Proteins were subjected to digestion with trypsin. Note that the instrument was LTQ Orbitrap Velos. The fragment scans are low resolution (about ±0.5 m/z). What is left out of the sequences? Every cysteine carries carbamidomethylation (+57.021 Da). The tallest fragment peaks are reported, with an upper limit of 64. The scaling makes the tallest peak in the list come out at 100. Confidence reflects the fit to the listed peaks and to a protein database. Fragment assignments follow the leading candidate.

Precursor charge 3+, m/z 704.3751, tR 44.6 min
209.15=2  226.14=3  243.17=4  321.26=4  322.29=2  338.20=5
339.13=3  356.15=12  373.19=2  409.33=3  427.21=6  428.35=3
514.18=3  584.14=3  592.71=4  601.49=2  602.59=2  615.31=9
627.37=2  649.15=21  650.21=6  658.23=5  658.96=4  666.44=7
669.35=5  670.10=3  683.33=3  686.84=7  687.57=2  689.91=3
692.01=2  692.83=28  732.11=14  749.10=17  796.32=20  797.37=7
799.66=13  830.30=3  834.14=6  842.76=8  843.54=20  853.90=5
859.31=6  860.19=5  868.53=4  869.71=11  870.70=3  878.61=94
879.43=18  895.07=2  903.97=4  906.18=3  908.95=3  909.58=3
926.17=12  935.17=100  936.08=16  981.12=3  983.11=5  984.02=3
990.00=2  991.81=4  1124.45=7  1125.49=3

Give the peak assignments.
649.15 [y(6)] | 796.32 [y(7)] | 1124.45 [y(11)] | 749.10 [y(14)^2+] | 799.66 [y(15)^2+] | 842.76 [y(16)^2+] | 878.61 [y(17)^2+] | 935.17 [y(18)^2+] | 243.17 [b(2)] | 356.15 [b(3)] | 427.21 [b(4)] | 514.18 [b(5)] | 615.31 [b(6)] | 859.31 [b(8)] | 732.11 [b(14)^2+] | 983.11 [b(19)^2+] | 926.17 [y(18)-H2O^2+] | 338.20 [b(3)-H2O] | 869.71 [y(17)-H2O^2+ or y(17)-NH3^2+] | 650.21 [y(6) iso1] | 797.37 [y(7) iso1] | 1125.49 [y(11) iso1]

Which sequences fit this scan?
NKLASTPFKGGTLFGGEVCK
Certainty: near certain, 99%